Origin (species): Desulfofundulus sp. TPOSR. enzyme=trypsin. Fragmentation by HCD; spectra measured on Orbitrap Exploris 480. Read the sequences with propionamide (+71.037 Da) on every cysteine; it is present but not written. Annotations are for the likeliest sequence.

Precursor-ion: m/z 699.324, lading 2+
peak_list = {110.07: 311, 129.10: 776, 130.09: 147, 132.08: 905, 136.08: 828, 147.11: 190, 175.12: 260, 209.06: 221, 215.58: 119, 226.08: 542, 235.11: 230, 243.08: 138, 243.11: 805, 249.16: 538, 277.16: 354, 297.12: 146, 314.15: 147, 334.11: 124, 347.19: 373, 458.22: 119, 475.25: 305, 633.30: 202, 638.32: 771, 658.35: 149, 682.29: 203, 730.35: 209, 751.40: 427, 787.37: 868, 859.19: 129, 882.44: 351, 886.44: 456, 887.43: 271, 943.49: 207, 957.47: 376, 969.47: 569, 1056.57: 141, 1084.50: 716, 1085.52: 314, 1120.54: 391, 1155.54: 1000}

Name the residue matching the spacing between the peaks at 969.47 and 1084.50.
The residue matching the gap of 115.03 is aspartate (D), residue mass 115.03.

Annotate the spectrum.
  147.11 y1
  347.19 y3
  475.25 y4
  638.32 y5
  751.40 y6
  882.44 y7
  969.47 y8
  1084.50 y9
  1155.54 y10
  243.11 b2
  314.15 b3
  129.10 y1-H2O
  130.09 y1-NH3
  458.22 y4-NH3
  633.30 y11-H2O²⁺
  226.08 b2-NH3
  297.12 b3-NH3
  249.16 IY-CO internal
  277.16 IY internal
  334.11 DSM internal
  136.08 imm(Y)

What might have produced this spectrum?
NQADSMIYQAEK
Match confidence: firm

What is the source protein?
Chaperone protein DnaK (dnaK, A0A1M6AB49, Desulfofundulus thermosubterraneus), residues 508 to 519; the same sequence is also encoded elsewhere (other genes: 1).

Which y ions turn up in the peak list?
y1, y3, y4, y5, y6, y7, y8, y9 and y10.

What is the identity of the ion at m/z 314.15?
The signal at m/z 314.15 corresponds to b3, namely the first 3 residues (NQA), charge 1+.